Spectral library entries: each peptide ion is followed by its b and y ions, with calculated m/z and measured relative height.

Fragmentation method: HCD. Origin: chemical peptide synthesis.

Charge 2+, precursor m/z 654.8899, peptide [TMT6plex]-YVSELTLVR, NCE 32
175.119	100	y1+
274.187	6	y2+
387.271	4	y3+
393.234	50	b1+
488.319	5	y4+
492.302	26	b2+
579.334	9	b3+
601.403	34	y5+
708.377	48	b4+
730.446	7	y6+
817.478	37	y7+
821.461	33	b5+
916.546	47	y8+
922.508	57	b6+
1035.592	34	b7+
1134.661	29	b8+

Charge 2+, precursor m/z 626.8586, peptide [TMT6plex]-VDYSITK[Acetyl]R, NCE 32
175.119	66	y1+
329.239	34	b1+
345.224	7	y2+
444.266	100	b2+
446.272	6	y3+
559.356	6	y4+
607.329	16	b3+
646.388	16	y5+
694.361	42	b4+
807.445	35	b5+
809.452	95	y6+
908.493	33	b6+
924.479	48	y7+
1078.598	14	b7+

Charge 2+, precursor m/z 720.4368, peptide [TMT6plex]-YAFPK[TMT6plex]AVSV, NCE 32
205.118	3	y2+
393.234	36	b1+
464.271	38	b2+
533.328	24	b5++
568.847	55	b6++
611.339	45	b3+
618.381	100	b7++
661.897	44	b8++
708.392	2	b4+
732.482	4	y5+
829.534	49	y6+
976.603	16	y7+
1047.640	18	y8+

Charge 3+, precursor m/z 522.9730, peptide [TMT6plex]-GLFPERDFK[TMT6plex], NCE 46
287.192	57	b1+
376.276	30	y1+
397.740	6	y4++
400.276	100	b2+
465.274	2	b6++
510.787	4	y6++
522.787	5	b7++
523.344	33	y2+
547.344	74	b3+
584.322	2	y7++
638.371	18	y3+
644.397	1	b4+
773.440	6	b5+
1020.568	2	y6+

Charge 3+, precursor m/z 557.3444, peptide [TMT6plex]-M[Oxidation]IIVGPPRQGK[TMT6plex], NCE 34
376.276	39	y1+
377.206	35	b1+
407.758	10	y5++
433.297	47	y2+
456.285	25	y6++
484.796	57	y7++
490.290	27	b2+
534.330	61	y8++
555.339	22	b8++
561.356	78	y3+
590.872	82	y9++
603.374	31	b3+
647.414	100	y10++
702.442	22	b4+
717.457	14	y4+
759.464	59	b5+
968.584	14	y7+

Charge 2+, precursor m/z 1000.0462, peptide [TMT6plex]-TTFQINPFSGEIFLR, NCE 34
175.119	85	y1+
288.203	7	y2+
331.218	83	b1+
432.266	65	b2+
435.271	21	y3+
548.355	46	y4+
579.334	62	b3+
707.393	100	b4+
734.420	20	y6+
820.477	49	b5+
934.520	65	b6+
968.520	8	y8+
1065.573	77	y9+
1179.616	73	y10+
1292.700	32	y11+
1420.758	11	y12+

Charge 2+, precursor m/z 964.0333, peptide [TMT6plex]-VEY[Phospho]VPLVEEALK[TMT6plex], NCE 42
329.239	46	b1+
376.276	60	y1+
458.281	100	b2+
459.279	11	y6++
489.360	29	y2+
560.397	29	y3+
689.440	17	y4+
701.311	92	b3+
800.379	49	b4+
818.482	17	y5+
897.432	7	b5+
917.551	13	y6+
1010.516	12	b6+
1127.687	27	y8+
1238.627	3	b8+
1367.670	3	b9+

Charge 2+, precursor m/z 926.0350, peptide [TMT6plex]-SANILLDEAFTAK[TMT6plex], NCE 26
317.202	30	b1+
376.276	86	y1+
388.239	36	b2+
447.313	56	y2+
502.282	49	b3+
548.361	59	y3+
615.366	100	b4+
695.429	46	y4+
728.450	91	b5+
766.466	50	y5+
841.534	64	b6+
895.509	94	y6+
956.561	79	b7+
1010.536	48	y7+
1085.604	24	b8+
1123.620	36	y8+
1156.641	18	b9+
1236.704	40	y9+
1303.710	17	b10+
1349.788	9	y10+
1404.757	11	b11+
1463.831	11	y11+
1534.868	8	y12+

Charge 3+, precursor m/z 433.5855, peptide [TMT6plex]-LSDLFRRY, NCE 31
338.182	3	y2+
343.254	7	b1+
377.722	89	y5++
430.286	9	b2+
435.235	2	y6++
478.751	3	y7++
481.287	3	b6++
545.313	100	b3+
641.352	8	y4+
658.397	9	b4+
805.466	1	b5+

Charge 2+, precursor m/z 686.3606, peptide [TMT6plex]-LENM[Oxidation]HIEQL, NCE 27
132.102	2	y1+
260.160	16	y2+
343.254	2	b1+
389.203	13	y3+
435.721	59	b5++
472.297	3	b2+
492.263	50	b6++
502.287	4	y4+
556.784	100	b7++
586.340	3	b3+
620.813	100	b8++
639.346	3	y5+
733.375	8	b4+
870.434	12	b5+
983.518	13	b6+
1112.561	6	b7+